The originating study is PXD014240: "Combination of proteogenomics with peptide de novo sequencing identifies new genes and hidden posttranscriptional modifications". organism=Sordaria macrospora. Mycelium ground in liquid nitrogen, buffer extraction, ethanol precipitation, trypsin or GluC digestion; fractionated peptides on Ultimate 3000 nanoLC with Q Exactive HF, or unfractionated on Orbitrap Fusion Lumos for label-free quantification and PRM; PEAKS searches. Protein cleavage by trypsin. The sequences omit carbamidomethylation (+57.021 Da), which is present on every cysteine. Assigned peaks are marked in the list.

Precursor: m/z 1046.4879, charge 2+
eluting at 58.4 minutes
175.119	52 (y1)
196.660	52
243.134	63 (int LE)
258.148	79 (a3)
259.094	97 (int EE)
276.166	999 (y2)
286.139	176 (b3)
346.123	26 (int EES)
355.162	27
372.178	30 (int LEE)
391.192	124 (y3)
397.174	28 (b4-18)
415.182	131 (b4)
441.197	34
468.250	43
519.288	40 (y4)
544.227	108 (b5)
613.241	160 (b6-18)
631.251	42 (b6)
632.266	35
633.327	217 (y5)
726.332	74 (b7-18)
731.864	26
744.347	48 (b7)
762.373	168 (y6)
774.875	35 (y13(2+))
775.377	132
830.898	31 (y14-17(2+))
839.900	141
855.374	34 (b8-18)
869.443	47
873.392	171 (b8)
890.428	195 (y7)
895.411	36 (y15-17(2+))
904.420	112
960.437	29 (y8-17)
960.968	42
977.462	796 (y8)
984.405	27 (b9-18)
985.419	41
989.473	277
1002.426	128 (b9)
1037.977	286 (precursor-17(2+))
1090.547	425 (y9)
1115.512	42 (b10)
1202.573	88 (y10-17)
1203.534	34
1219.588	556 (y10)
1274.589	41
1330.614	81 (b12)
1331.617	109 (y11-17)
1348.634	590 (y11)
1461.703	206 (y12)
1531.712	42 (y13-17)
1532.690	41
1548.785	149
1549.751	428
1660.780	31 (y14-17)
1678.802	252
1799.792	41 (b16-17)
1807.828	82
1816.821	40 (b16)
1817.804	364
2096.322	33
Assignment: DGLEESLEELSQENKDTR
Probability correct: 0.99
PTMs: none
Elemental formula: C84H138N24O38
Calculated monoisotopic mass: 2090.9604 Da
Bonds covered: 15 of 17
Protein: Uncharacterized protein (SMACR_04104, A0A8S8ZM14)
Observed mass: 2090.961 Da
Order not shown by the fragments: D1-L3